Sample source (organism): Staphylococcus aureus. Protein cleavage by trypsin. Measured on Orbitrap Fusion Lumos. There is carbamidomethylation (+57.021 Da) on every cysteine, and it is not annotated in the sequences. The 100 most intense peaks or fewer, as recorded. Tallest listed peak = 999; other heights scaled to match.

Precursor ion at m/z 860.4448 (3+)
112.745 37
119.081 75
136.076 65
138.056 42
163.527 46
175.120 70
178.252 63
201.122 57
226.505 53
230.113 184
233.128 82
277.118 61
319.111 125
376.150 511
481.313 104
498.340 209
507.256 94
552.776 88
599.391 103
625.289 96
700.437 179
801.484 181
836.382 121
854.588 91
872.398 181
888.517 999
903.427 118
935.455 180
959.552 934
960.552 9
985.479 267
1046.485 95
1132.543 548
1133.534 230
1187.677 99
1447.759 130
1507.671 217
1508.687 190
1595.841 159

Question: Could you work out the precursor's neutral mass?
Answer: The m/z less the proton mass (1.00728), all multiplied by 3, is 2578.313 Da.

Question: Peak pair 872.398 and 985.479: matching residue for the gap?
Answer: A residue mass of 113.084, that of leucine or isoleucine (L/I), matches the observed gap of 113.081.

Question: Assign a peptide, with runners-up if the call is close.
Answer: TQQTFEHIFPYDIASTTTPLLR [0.99]

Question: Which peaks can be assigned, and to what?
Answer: imm(Y) at 136.076 | y1 at 175.120 | b2 at 230.113 | int. FE at 277.118 | int. PYD at 376.150 | y4-NH3 at 481.313 | y4 at 498.340 | y5 at 599.391 | y6 at 700.437 | y7 at 801.484 | b7 at 872.398 | y8 at 888.517 | y9 at 959.552 | y9 isotope at 960.552 | b8 at 985.479 | b9 at 1132.543 | y11 at 1187.677 | y13 at 1447.759 | b12 at 1507.671 | b12 isotope at 1508.687